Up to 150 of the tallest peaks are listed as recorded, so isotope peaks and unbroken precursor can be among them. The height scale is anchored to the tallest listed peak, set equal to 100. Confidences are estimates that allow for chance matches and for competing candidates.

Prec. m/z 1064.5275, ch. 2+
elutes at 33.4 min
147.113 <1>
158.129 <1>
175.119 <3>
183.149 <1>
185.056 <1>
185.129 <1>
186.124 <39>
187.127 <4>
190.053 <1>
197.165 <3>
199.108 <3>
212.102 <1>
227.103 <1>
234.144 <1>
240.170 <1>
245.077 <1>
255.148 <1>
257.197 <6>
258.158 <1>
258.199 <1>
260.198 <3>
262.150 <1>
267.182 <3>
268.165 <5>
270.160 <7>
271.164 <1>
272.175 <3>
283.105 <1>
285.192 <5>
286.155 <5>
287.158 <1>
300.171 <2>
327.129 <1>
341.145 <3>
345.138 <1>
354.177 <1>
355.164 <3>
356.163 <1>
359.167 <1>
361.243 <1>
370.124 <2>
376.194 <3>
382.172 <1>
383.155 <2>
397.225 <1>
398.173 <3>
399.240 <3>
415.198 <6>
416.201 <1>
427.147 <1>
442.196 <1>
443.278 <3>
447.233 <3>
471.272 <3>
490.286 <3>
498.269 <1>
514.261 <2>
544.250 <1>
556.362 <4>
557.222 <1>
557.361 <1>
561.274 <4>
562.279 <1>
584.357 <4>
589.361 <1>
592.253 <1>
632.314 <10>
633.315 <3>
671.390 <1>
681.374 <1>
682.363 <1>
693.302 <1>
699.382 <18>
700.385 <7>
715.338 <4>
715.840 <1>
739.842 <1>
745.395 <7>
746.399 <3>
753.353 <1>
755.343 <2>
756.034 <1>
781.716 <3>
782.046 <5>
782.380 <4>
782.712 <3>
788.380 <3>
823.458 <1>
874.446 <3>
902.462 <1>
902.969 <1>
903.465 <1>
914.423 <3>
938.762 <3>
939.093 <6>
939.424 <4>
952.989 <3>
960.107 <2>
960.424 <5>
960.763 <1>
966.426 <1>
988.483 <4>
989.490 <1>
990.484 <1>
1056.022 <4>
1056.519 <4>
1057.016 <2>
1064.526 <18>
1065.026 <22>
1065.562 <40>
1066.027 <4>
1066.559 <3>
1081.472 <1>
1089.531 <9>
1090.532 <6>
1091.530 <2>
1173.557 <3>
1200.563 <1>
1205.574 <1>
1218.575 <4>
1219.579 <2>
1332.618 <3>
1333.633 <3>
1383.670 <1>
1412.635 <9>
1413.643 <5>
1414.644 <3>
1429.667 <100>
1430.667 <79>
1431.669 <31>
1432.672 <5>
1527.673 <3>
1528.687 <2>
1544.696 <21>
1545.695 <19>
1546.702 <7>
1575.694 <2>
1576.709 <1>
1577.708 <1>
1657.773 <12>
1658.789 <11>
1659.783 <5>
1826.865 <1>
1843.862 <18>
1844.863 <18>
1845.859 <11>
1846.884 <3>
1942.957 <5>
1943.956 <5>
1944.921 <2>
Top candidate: [+57.0215]-KVWLDPNETNEIANANSR - 80%; else K[+57.0215]VWLDPNETNEIANANSR - 10%
The site of the modification is ambiguous.
Protein: Large ribosomal subunit protein eL19 (RPL19, P84098); Position in protein: 21-38; Protein's organism: Homo sapiens; Observed mass: 2127.040 Da
Assigned peaks (first sequence): 175.119 -> y1, 262.150 -> y2, 376.194 -> y3, 447.233 -> y4, 561.274 -> y5, 632.314 -> y6, 745.395 -> y7, 874.446 -> y8, 988.483 -> y9, 1089.531 -> y10, 1218.575 -> y11, 1332.618 -> y12, 1429.667 -> y13, 715.338 -> y13^2, 1544.696 -> y14, 1657.773 -> y15, 1843.862 -> y16, 186.124 -> b1, 285.192 -> b2, 471.272 -> b3, 584.357 -> b4, 699.382 -> b5, 1383.670 -> b11, 359.167 -> y3-NH3, 544.250 -> y5-NH3, 1200.563 -> y11-H2O, 1412.635 -> y13-NH3, 1527.673 -> y14-NH3, 267.182 -> b2-H2O, 268.165 -> b2-NH3, 681.374 -> b5-H2O, 682.363 -> b5-NH3, 158.129 -> a1, 257.197 -> a2, 443.278 -> a3, 556.362 -> a4, 671.390 -> a5, 1056.022 -> prec-NH3^2, 1064.526 -> prec^2, 185.129 -> IA internal, 212.102 -> PN internal, 258.158 -> VW-CO internal, 272.175 -> WL-CO internal, 286.155 -> VW internal, 300.171 -> WL internal, 327.129 -> DPN internal, 341.145 -> PNE internal, 399.240 -> VWL internal, 415.198 -> WLD internal, 442.196 -> PNET internal, 187.127 -> b1 M+1, 258.199 -> a2 M+1, 287.158 -> VW internal M+1, 416.201 -> WLD internal M+1, 557.361 -> a4 M+1, 562.279 -> y5 M+1, 633.315 -> y6 M+1, 700.385 -> b5 M+1, 715.840 -> y13^2 M+1, 746.399 -> y7 M+1, 989.490 -> y9 M+1, 1056.519 -> prec-NH3^2 M+1, 1057.016 -> prec-NH3^2 M+2, 1065.026 -> prec^2 M+1, 1090.532 -> y10 M+1, 1091.530 -> y10 M+2, 1219.579 -> y11 M+1, 1333.633 -> y12 M+1, 1413.643 -> y13-NH3 M+1, 1414.644 -> y13-NH3 M+2, 1430.667 -> y13 M+1, 1431.669 -> y13 M+2, 1432.672 -> y13 M+3, 1528.687 -> y14-NH3 M+1, 1545.695 -> y14 M+1, 1546.702 -> y14 M+2, 1658.789 -> y15 M+1, 1659.783 -> y15 M+2, 1844.863 -> y16 M+1, 1845.859 -> y16 M+2

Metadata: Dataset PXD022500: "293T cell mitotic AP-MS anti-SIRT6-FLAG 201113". Taxon: Homo sapiens. The sample: strain: HEK293T; material: cells; treatment: paclitaxel (mitotic arrest); time: mitosis; medium: DMEM with 10% fetal bovine serum; extract: anti-FLAG immunoprecipitation, in-gel digest. The enzyme used for digestion was trypsin. Mass spectrometer: Q Exactive HF. Fragmentation method: HCD.